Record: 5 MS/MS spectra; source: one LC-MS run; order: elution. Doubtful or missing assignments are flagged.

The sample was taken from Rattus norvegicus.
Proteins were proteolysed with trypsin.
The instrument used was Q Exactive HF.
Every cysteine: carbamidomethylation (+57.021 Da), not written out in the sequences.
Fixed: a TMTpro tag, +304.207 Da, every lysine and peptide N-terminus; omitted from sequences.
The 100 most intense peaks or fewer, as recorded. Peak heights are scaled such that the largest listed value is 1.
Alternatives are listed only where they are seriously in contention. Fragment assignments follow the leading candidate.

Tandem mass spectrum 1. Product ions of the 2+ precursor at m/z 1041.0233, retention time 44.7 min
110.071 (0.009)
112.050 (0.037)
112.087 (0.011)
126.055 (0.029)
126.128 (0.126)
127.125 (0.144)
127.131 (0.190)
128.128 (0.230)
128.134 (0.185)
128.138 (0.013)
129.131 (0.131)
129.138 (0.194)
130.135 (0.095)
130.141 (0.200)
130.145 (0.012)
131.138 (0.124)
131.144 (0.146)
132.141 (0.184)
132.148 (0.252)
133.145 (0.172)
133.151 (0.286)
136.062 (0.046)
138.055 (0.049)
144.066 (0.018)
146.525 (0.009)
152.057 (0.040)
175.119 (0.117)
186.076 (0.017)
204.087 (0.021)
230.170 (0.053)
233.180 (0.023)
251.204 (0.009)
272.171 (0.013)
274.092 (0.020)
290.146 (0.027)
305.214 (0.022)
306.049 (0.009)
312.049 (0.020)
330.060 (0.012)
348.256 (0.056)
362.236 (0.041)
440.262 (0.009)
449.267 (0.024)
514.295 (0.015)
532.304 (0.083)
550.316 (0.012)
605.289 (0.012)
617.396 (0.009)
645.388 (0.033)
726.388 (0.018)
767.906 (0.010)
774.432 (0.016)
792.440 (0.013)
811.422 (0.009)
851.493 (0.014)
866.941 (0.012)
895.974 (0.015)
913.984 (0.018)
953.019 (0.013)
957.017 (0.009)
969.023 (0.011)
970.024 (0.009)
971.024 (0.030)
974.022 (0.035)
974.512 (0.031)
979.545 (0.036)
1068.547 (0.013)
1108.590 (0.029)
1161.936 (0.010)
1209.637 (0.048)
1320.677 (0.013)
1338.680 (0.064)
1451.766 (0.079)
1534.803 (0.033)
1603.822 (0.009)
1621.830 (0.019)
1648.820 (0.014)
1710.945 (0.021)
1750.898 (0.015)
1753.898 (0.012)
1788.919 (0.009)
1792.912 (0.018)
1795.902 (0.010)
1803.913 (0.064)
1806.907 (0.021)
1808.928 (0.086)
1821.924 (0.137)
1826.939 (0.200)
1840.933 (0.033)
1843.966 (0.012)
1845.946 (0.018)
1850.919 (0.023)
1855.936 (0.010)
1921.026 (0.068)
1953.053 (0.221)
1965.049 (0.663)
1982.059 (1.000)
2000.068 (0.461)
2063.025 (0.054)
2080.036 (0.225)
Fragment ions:
ion	m/z
y1	175.12
y2	290.15
y4	851.49
y5	979.55
y6	1108.59
y7	1209.64
y8	1338.68
y9	1451.77
y9++	726.39
b1	362.24
b2	449.27
y8-H2O	1320.68
y10-H3PO4	1534.80
y10-H3PO4++	767.91
y11-H3PO4	1621.83
y11-H3PO4++	811.42
b3-H3PO4	532.30
b4-H3PO4	645.39
b5-H3PO4	774.43
imm(R-NH3)	112.09
tag ion	305.21
reporter ion	126.13
reporter ion	127.13
reporter ion	127.13
reporter ion	128.13
reporter ion	128.13
reporter ion	128.14
reporter ion	129.13
reporter ion	129.14
reporter ion	130.14
reporter ion	130.14
reporter ion	130.15
reporter ion	131.14
reporter ion	131.14
reporter ion	132.14
reporter ion	132.15
reporter ion	133.15
reporter ion	133.15
Candidate sequences:
1. GST(ph)IETEQKEDR: 0.99
Precursor mass error: -0.7 ppm; Share of listed intensity explained: 45%; Backbone bonds with an ion: 10 of 11; Protein match: ENAH, actin regulator (Enah, A0A8I6GMP8); Organism: Rattus norvegicus; Measured neutral mass: 2080.032 Da

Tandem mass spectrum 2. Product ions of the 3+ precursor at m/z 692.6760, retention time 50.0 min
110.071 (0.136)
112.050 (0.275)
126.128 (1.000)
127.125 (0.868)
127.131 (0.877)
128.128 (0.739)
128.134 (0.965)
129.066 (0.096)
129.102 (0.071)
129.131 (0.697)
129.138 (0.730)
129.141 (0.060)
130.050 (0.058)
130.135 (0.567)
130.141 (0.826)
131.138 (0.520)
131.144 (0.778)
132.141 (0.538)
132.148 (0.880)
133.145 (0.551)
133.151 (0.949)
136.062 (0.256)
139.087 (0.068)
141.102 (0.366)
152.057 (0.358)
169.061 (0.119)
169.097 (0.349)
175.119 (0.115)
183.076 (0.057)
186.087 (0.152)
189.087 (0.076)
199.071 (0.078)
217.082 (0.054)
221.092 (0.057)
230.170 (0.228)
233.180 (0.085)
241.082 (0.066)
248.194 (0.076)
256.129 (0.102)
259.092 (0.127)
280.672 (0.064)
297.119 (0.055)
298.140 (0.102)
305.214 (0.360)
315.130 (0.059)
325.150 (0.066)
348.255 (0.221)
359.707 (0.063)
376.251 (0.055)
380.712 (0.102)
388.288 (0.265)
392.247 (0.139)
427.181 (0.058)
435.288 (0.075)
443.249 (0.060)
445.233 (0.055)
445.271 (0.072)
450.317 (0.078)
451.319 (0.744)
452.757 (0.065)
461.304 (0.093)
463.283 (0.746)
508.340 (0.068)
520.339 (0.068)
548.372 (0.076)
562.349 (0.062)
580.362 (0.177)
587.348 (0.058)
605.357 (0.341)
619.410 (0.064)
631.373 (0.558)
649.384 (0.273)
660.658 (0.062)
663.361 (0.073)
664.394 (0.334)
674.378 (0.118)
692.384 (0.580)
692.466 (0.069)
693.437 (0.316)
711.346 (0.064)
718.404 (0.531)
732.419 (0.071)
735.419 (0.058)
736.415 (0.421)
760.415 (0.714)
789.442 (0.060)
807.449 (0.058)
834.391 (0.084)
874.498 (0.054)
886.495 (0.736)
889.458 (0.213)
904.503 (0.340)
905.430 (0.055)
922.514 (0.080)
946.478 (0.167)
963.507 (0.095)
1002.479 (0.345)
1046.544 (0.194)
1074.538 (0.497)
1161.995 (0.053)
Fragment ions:
ion	m/z
y1	451.32
y2	580.36
y4	834.39
y5	905.43
y6	1002.48
b1	392.25
b2	463.28
b4	631.37
b5	760.42
b6	889.46
b7	946.48
b8	1074.54
y2-H2O	562.35
y3-H3PO4	649.38
y4-H3PO4	736.42
y5-H3PO4	807.45
y6-H3PO4	904.50
y6-H3PO4++	452.76
b2-H2O	445.27
a2	435.29
a5	732.42
a8	1046.54
int. PAS	256.13
int. EGQ-H2O	297.12
int. PAE	298.14
int. EGQ	315.13
int. PAEE	427.18
tag ion	305.21
reporter ion	126.13
reporter ion	127.13
reporter ion	127.13
reporter ion	128.13
reporter ion	128.13
reporter ion	129.13
reporter ion	129.14
reporter ion	129.14
reporter ion	130.14
reporter ion	130.14
reporter ion	131.14
reporter ion	131.14
reporter ion	132.14
reporter ion	132.15
reporter ion	133.15
reporter ion	133.15
Candidate sequences:
1. SAPAEEGQPASS(ph)EK: 0.95
Precursor mass error: -0.4 ppm; Share of listed intensity explained: 69%; Backbone bonds with an ion: 11 of 13; Measured neutral mass: 2075.006 Da

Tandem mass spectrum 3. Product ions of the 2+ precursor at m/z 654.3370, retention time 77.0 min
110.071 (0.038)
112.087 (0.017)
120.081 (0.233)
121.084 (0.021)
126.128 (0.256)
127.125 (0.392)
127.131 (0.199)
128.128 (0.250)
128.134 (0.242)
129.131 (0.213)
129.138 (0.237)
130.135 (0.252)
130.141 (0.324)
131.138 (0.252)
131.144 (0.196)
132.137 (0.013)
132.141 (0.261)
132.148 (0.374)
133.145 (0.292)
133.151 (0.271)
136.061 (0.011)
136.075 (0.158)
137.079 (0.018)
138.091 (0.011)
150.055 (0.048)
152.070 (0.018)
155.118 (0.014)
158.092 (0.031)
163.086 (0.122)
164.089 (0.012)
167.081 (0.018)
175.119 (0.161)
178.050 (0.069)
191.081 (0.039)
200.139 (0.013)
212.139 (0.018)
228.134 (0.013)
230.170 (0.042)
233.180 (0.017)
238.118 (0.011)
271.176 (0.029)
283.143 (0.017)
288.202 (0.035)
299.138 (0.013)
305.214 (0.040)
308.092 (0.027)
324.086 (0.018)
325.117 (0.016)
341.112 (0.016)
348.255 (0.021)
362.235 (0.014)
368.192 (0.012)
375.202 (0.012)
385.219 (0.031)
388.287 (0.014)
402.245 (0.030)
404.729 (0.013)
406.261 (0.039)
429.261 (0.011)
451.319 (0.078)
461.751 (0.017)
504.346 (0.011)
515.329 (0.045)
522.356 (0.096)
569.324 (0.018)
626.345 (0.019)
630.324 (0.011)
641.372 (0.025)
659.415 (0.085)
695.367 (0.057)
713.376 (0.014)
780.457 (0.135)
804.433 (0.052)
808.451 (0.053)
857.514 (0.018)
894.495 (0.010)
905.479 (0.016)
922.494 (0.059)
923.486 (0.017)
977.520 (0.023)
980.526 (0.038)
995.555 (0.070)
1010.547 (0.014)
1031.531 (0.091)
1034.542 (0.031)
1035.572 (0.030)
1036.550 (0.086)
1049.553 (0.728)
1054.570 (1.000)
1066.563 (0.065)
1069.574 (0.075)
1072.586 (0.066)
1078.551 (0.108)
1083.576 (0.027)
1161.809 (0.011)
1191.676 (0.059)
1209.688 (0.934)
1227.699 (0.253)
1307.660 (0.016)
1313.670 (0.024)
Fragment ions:
ion	m/z
y1	175.12
y2	288.20
y3	402.25
y4	515.33
b1	406.26
b2	569.32
b3	626.35
y1-NH3	158.09
y2-NH3	271.18
y3-NH3	385.22
y6-H3PO4	641.37
y7-H3PO4	804.43
b4-H3PO4	695.37
b5-H3PO4	808.45
b6-H3PO4	922.49
b7-H3PO4	1035.57
prec	1307.66
imm(R-NH3)	112.09
imm(Y)	136.08
tag ion	305.21
reporter ion	126.13
reporter ion	127.13
reporter ion	127.13
reporter ion	128.13
reporter ion	128.13
reporter ion	129.13
reporter ion	129.14
reporter ion	130.14
reporter ion	130.14
reporter ion	131.14
reporter ion	131.14
reporter ion	132.14
reporter ion	132.14
reporter ion	132.15
reporter ion	133.15
reporter ion	133.15
imm(Y) 13C	137.08
Candidate sequences:
1. TYGS(ph)INLR: 0.90
Precursor mass error: -1.0 ppm; Share of listed intensity explained: 49%; Backbone bonds with an ion: 7 of 7; Protein match: Transmembrane protein 74B (Tmem74b, F1LVZ8); Organism: Rattus norvegicus; Measured neutral mass: 1306.659 Da

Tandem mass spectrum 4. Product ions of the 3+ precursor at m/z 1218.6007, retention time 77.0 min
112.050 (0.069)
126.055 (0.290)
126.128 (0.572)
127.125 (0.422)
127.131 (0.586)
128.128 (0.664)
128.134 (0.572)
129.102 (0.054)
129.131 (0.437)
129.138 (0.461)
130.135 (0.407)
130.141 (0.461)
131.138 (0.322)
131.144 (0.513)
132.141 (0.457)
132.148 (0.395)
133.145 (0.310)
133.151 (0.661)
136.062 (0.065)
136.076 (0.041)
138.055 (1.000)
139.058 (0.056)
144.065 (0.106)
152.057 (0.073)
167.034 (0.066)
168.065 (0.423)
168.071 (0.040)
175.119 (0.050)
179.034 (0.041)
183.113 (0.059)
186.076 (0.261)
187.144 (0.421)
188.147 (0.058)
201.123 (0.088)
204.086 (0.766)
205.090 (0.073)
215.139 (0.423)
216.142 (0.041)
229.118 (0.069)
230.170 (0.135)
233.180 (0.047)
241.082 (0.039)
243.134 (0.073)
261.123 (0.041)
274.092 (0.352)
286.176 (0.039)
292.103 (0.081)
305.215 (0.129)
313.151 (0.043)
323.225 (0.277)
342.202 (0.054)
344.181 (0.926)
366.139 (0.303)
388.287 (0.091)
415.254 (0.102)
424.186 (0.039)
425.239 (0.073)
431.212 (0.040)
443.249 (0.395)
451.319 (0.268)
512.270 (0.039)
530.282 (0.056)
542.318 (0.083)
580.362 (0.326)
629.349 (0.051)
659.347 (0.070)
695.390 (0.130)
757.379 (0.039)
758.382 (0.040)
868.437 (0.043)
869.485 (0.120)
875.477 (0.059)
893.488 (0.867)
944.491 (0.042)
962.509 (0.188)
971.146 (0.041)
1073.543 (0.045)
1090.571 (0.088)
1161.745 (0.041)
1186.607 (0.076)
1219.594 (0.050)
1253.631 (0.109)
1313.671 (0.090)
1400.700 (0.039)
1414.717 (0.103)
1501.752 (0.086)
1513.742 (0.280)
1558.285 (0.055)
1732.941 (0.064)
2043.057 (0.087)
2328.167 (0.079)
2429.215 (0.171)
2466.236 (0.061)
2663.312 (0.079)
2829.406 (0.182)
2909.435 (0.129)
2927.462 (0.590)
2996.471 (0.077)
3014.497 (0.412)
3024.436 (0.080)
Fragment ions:
ion	m/z
y1	451.32
y2	580.36
y3	695.39
y5	893.49
b18	2043.06
b21	2466.24
y5-H2O	875.48
y6-H3PO4	962.51
y7-H3PO4	1090.57
y8-H3PO4	1253.63
y10-H3PO4	1513.74
y10-H3PO4++	757.38
b23-H3PO4	2663.31
int. VVS	286.18
int. PSQ	313.15
int. LEV	342.20
int. PYY	424.19
imm(Y)	136.08
tag ion	305.22
reporter ion	126.13
reporter ion	127.13
reporter ion	127.13
reporter ion	128.13
reporter ion	128.13
reporter ion	129.13
reporter ion	129.14
reporter ion	130.14
reporter ion	130.14
reporter ion	131.14
reporter ion	131.14
reporter ion	132.14
reporter ion	132.15
reporter ion	133.15
reporter ion	133.15
Candidate sequences:
1. TLEVVSPSQSVTGSAGHTPYYQS(ph)PTDEK: 0.90
Precursor mass error: +0.2 ppm; Share of listed intensity explained: 49%; Backbone bonds with an ion: 6 of 27; Protein match: Microtubule-associated protein 1B (Map1b, P15205); Organism: Rattus norvegicus; Measured neutral mass: 3652.780 Da

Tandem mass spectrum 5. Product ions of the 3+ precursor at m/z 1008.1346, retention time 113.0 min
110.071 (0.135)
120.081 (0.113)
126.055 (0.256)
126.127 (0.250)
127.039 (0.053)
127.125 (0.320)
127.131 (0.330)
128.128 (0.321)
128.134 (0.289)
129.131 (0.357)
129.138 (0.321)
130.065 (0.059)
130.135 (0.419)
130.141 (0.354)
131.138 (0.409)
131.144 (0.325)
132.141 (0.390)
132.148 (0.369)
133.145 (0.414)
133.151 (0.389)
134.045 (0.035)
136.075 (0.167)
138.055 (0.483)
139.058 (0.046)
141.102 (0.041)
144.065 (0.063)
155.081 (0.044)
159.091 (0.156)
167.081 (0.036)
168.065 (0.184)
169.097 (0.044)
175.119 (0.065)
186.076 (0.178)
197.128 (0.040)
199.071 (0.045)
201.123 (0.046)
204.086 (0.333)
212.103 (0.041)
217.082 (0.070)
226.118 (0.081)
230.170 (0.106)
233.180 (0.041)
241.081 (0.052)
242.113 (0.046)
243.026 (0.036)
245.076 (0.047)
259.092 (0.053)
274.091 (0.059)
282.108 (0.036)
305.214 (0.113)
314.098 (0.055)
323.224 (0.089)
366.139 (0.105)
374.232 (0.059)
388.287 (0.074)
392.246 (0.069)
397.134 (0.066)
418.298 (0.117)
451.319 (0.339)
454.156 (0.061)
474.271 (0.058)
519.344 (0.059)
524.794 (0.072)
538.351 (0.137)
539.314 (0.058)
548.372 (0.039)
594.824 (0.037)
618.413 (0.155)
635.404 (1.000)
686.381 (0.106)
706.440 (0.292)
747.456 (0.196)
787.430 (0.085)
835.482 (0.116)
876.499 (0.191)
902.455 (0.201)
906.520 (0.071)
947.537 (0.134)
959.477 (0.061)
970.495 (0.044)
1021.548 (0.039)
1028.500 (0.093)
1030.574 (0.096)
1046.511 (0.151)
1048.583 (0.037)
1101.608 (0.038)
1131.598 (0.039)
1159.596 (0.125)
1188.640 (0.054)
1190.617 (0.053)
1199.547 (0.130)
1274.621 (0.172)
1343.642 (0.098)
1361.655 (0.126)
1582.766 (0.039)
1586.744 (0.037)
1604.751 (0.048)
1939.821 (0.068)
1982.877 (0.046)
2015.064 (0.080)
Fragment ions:
ion	m/z
y1	451.32
y2	538.35
y3	635.40
y4	706.44
y5	835.48
y6	906.52
y7	1021.55
b1	392.25
b2	539.31
b3	686.38
b4	787.43
b5	902.46
b6	959.48
b7	1046.51
b8	1159.60
b9	1274.62
b10	1361.66
b12	1604.75
b7-H2O	1028.50
b10-H2O	1343.64
b12-H2O	1586.74
a8	1131.60
int. AP-CO	141.10
int. AP	169.10
int. TD-H2O	199.07
int. SL	201.12
int. TD	217.08
int. ED	245.08
imm(F)	120.08
imm(W)	159.09
tag ion	305.21
reporter ion	126.13
reporter ion	127.13
reporter ion	127.13
reporter ion	128.13
reporter ion	128.13
reporter ion	129.13
reporter ion	129.14
reporter ion	130.14
reporter ion	130.14
reporter ion	131.14
reporter ion	131.14
reporter ion	132.14
reporter ion	132.15
reporter ion	133.15
reporter ion	133.15
Candidate sequences:
1. SFFTDGSLDSWGTS(ph)EDAEAPSK: 0.75
2. SFFTDGSLDSWGT(ph)SEDAEAPSK: 0.25
Measured neutral mass: 3021.382 Da